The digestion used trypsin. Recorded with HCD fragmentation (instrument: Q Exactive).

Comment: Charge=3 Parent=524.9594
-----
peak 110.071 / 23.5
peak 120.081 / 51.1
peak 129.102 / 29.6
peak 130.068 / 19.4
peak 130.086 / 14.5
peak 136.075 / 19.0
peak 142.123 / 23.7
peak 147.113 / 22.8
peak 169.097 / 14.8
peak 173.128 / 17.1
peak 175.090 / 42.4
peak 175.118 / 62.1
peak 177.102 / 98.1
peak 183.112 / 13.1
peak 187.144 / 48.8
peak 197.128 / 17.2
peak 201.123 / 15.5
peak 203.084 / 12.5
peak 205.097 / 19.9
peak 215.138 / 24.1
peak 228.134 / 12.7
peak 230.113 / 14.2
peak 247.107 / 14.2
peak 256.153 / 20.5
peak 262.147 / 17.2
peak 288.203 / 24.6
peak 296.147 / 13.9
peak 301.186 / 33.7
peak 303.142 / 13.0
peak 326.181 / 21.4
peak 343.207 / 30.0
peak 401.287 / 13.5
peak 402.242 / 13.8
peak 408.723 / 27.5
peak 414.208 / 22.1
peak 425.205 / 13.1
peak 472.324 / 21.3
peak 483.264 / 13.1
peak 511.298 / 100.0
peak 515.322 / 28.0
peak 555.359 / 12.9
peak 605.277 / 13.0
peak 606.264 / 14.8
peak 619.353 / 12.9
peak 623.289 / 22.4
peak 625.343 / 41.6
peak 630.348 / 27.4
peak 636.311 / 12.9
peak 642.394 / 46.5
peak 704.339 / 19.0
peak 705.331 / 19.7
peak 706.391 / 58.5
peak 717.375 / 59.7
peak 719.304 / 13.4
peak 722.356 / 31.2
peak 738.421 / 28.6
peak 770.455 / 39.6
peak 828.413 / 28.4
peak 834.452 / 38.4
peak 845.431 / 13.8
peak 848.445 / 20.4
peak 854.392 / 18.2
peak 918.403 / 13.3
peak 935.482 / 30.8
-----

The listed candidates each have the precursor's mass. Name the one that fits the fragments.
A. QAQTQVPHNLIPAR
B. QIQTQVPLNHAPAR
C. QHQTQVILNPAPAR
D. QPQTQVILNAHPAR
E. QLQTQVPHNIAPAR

Result: C, QHQTQVILNPAPAR.

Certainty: secure, 99%
Ions assigned: y1 at 175.118 | y3 at 343.207 | y5 at 511.298 | y5++ at 256.153 | y6 at 625.343 | y7 at 738.421 | b5 at 623.289 | b6 at 722.356 | y3-NH3 at 326.181 | b5-H2O at 605.277 | b5-NH3 at 606.264 | b5-H2O++ at 303.142 | b6-H2O at 704.339 | b6-NH3 at 705.331 | immonium H at 110.071